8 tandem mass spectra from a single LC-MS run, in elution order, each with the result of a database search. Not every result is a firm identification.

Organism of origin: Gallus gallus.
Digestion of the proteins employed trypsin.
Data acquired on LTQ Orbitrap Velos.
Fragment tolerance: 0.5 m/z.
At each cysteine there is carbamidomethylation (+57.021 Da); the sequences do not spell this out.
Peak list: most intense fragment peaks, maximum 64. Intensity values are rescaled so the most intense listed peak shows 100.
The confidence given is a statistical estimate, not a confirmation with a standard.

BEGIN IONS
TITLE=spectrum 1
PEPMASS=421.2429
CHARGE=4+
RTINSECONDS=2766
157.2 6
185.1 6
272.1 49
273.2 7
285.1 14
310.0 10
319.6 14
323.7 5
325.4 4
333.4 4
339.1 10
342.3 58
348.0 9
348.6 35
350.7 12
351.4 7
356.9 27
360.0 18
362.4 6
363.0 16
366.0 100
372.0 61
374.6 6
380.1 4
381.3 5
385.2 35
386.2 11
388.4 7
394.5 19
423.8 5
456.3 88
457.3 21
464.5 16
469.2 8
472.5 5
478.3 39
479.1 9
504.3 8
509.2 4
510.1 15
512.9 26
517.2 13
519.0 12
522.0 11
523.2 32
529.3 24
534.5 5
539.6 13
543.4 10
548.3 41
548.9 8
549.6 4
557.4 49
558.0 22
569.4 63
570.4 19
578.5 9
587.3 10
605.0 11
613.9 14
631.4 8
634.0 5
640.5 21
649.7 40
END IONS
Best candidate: PGLLQHTAHSALAIPR
Confidence: 90%
Intensity explained: 51%; Observed mass: 1680.942 Da
Peak annotations:
- 272.1: y(2)
- 323.7: b(6)^2
- 372.0: b(11)^3
- 381.3: b(4)
- 385.2: y(3)
- 386.2: y(3) M+1
- 456.3: y(4)
- 457.3: y(4) M+1
- 469.2: b(9)-18^2
- 478.3: b(9)^2
- 509.2: b(5)
- 512.9: b(10)-18^2
- 519.0: y(10)^2
- 522.0: b(10)^2
- 548.3: b(11)-18^2
- 557.4: b(11)^2
- 569.4: y(5)
- 570.4: y(5) M+1
- 587.3: y(11)^2
- 605.0: b(12)-18^2
- 613.9: b(12)^2
- 640.5: y(6) or b(13)-18^2
- 649.7: b(13)^2

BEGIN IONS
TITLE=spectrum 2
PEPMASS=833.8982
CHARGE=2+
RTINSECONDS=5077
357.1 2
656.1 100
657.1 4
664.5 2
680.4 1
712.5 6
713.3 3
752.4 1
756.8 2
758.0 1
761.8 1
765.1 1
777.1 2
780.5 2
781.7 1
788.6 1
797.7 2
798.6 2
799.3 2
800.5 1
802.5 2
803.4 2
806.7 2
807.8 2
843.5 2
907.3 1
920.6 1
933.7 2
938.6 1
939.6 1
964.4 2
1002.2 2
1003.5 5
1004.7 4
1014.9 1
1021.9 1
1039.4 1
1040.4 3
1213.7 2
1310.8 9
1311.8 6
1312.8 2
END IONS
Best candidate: DQLPPICYNYEVR
Confidence: 99%
Intensity explained: 72%; From protein: VWFD domain-containing protein (MUC5ACL, A0A8V0ZTK4); Protein's organism: Gallus gallus; Observed mass: 1665.782 Da
Peak annotations:
- 656.1: y(10)^2
- 664.5: b(6)
- 680.4: y(5)
- 712.5: y(11)^2
- 806.7: b(7)-18
- 1003.5: y(7)
- 1004.7: y(7) M+1
- 1213.7: y(9)
- 1310.8: y(10)
- 1311.8: y(10) M+1

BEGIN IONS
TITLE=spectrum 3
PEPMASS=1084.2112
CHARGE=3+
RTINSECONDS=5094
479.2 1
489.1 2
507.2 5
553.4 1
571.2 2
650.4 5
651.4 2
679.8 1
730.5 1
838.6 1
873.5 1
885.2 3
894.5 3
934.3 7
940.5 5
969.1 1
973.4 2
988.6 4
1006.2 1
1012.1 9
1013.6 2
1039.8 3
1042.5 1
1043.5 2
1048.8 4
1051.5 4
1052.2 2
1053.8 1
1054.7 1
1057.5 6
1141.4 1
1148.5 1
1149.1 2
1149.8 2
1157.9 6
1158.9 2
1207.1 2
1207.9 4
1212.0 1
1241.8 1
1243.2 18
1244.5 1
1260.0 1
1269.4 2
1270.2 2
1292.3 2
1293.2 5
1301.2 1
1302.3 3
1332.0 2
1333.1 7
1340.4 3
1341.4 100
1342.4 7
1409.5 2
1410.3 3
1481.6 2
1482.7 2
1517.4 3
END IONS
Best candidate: GEMGAKGQDGAAGLPGEKGDTGLVGAPGIPGLTGSK
Confidence: 35%
Lower-ranked matches: AAMAPLCAAPLCAALLCAAAGLGGLRCEAPPR, probability 15%; HGHTMCSRYLVVVETCM[+15.9949]SLASQVVKLTK, probability 15%
Different peptides fit this precursor.
Observed mass: 3249.612 Da
Peak annotations under the best match:
- 1052.2: y(23)-18^2
- 1243.2: b(14)

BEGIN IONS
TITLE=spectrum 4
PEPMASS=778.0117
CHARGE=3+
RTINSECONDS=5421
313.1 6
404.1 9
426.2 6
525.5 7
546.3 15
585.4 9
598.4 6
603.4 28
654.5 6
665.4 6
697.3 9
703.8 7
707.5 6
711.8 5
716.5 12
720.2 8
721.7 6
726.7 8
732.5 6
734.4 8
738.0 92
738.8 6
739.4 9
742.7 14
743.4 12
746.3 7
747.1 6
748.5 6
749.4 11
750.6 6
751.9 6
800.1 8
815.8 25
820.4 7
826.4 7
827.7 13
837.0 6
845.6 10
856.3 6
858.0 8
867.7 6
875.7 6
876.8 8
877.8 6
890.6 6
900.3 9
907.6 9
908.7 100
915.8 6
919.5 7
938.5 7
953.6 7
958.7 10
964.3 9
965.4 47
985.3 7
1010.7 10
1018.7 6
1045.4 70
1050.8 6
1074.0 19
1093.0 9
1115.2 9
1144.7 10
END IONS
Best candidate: NECIWTDMLSNFGHSGHQAK
Confidence: 90%
Intensity explained: 35%; From protein: Metalloproteinase inhibitor 3 (TIMP3, P26652); Protein's organism: Gallus gallus; Observed mass: 2331.013 Da
Peak annotations:
- 404.1: b(3)
- 585.4: y(11)^2
- 697.3: y(18)^3
- 707.5: y(13)^2
- 746.3: y(7)-18
- 815.8: y(15)^2
- 908.7: y(16)^2
- 919.5: b(7)
- 965.4: y(17)^2
- 1045.4: y(18)^2

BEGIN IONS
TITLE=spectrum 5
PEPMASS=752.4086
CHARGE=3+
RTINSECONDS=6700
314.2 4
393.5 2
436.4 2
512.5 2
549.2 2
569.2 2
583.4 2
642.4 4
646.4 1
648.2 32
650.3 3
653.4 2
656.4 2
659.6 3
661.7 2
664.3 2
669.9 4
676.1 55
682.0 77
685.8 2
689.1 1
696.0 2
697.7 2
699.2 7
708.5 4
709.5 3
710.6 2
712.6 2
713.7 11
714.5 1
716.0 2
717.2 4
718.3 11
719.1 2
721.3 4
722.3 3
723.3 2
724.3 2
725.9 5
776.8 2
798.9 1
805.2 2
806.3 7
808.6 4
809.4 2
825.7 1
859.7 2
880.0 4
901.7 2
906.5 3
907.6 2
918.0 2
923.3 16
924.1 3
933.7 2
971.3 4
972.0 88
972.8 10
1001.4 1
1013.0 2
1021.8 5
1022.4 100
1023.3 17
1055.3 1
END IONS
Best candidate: VITPSFVDIFISKSATLTCR
Confidence: 90%
Intensity explained: 62%; Observed mass: 2254.204 Da
Peak annotations:
- 314.2: b(3)
- 549.2: y(4)
- 648.2: y(17)^3
- 650.3: y(5)
- 682.0: y(18)^3
- 699.2: y(12)^2
- 713.7: y(19)-18^3 or y(19)-17^3
- 721.3: y(6)
- 923.3: y(16)^2
- 972.0: y(17)^2
- 1022.4: y(18)^2

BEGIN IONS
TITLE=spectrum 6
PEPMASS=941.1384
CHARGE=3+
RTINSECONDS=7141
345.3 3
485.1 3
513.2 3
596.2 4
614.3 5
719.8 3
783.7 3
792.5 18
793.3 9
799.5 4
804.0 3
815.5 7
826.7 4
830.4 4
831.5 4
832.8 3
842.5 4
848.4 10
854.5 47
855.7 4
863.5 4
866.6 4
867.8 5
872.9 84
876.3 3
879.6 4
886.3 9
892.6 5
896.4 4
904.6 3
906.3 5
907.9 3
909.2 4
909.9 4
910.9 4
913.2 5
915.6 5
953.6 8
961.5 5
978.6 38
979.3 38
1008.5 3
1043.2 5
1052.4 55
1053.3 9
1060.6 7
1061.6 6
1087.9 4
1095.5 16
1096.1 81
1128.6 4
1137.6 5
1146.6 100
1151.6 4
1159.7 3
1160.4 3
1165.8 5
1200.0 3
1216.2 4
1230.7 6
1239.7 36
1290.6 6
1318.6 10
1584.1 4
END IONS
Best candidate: WGTWTSFLVCPTGYLVSFSLRSEK
Confidence: 90%
Intensity explained: 35%; From protein: Vitelline membrane outer layer protein 1 (VMO1, P41366); Protein's organism: Gallus gallus; Observed mass: 2820.393 Da
Peak annotations:
- 513.2: b(4)-18
- 792.5: y(14)^2
- 848.4: y(7)-18 or b(7)-18
- 872.9: y(15)^2
- 953.6: y(8)
- 961.5: b(8)-18
- 978.6: y(17)^2 or b(17)^2
- 1052.4: y(9) or y(18)^2
- 1060.6: b(9)-18
- 1061.6: b(9)-18 M+1
- 1095.5: b(19)^2 or y(19)^2
- 1165.8: y(10)
- 1318.6: y(23)^2 or b(11)-17

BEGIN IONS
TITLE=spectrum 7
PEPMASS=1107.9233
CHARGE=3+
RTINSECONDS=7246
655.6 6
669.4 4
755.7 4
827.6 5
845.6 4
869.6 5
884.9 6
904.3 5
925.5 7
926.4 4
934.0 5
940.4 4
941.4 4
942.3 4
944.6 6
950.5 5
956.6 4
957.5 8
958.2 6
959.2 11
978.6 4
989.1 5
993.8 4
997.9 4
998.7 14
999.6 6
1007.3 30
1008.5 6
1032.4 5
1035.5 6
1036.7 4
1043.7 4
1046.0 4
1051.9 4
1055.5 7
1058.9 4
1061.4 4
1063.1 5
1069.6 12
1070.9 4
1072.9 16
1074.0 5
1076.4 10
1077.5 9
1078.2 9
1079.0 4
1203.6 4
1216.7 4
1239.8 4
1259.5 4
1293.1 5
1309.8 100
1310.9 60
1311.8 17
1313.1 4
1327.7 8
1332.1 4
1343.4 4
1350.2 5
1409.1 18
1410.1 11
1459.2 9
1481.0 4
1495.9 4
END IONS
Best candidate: LYKTASYLEPYDLLTAAVPITDTLYVM[+15.9949]LK
Confidence: 90%
Intensity explained: 42%; Observed mass: 3320.748 Da
Peak annotations:
- 669.4: y(5)
- 827.6: b(7)
- 957.5: b(17)^2
- 998.7: y(8)
- 999.6: y(8) M+1
- 1007.3: b(18)^2
- 1069.6: b(9)
- 1309.8: y(11)
- 1310.9: y(11) M+1

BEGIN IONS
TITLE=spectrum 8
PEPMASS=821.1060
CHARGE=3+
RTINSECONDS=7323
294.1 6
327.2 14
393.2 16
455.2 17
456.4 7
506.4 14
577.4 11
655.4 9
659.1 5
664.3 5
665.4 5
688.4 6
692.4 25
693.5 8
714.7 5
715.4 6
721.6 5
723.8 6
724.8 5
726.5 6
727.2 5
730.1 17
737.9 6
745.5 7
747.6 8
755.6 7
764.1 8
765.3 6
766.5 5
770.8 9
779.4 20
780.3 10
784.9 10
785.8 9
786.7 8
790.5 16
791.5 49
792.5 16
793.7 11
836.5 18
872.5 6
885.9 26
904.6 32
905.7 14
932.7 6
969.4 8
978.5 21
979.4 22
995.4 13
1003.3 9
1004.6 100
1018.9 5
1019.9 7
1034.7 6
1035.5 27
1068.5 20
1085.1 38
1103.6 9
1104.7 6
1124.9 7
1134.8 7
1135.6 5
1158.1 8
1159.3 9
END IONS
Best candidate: DVLQPSSVDSQTAMVLVNAIVFK
Confidence: 90%
Intensity explained: 22%; From protein: OVA (OVA, A0A2H4Y861); Protein's organism: Gallus gallus; Observed mass: 2460.296 Da
Peak annotations:
- 294.1: y(2)
- 393.2: y(3)
- 506.4: y(4)
- 577.4: y(5)
- 727.2: b(7)
- 770.8: b(15)-18^2
- 790.5: y(7)
- 836.5: b(16)^2
- 885.9: b(17)^2
- 978.5: b(19)^2
- 1003.3: y(19)^2
- 1035.5: b(20)^2
- 1158.1: b(22)^2